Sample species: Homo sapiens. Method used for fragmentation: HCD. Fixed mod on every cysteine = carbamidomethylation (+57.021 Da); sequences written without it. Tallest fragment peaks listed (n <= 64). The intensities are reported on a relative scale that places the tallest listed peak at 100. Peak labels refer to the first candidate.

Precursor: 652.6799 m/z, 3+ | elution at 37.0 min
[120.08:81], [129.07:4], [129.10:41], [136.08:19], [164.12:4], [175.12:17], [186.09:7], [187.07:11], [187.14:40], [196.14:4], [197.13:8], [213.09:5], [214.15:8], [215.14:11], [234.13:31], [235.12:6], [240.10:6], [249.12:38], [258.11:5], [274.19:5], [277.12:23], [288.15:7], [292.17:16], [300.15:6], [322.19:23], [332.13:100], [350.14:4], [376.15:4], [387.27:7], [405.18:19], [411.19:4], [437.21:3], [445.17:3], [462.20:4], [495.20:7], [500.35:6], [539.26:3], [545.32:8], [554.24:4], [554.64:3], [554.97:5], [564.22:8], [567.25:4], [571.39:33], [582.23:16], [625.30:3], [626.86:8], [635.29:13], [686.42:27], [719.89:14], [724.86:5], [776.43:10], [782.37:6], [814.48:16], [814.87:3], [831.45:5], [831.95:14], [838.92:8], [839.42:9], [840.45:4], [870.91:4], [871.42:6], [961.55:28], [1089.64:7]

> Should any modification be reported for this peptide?
Yes, report deamidation on N11.

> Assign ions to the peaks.
- 175.12: y1+
- 274.19: y2+
- 387.27: y3+
- 500.35: y4+
- 571.39: y5+
- 686.42: y6+
- 814.48: y7+
- 961.55: y8+
- 1089.64: y9+
- 545.32: y9++
- 626.86: y10++
- 719.89: y12++
- 776.43: y13++
- 277.12: b2+
- 405.18: b3+
- 831.45: y14-H2O++
- 831.95: y14-NH3++
- 249.12: a2+
- 187.07: internal GE
- 240.10: internal EQ-H2O
- 258.11: internal EQ
- 292.17: internal YK
- 300.15: internal LGE
- 350.14: internal GEY
- 462.20: internal FQN(deam)A
- 120.08: immonium F
- 136.08: immonium Y

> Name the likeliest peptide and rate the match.
FEQLGEYKFQN(deam)ALLVR
Reliability: 99%

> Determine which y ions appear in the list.
y1, y2, y3, y4, y5, y6, y7, y8, y9, y10, y12 and y13.

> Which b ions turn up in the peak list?
b2 and b3.

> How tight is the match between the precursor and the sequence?
Computed m/z 652.6790, giving +1.3 ppm error.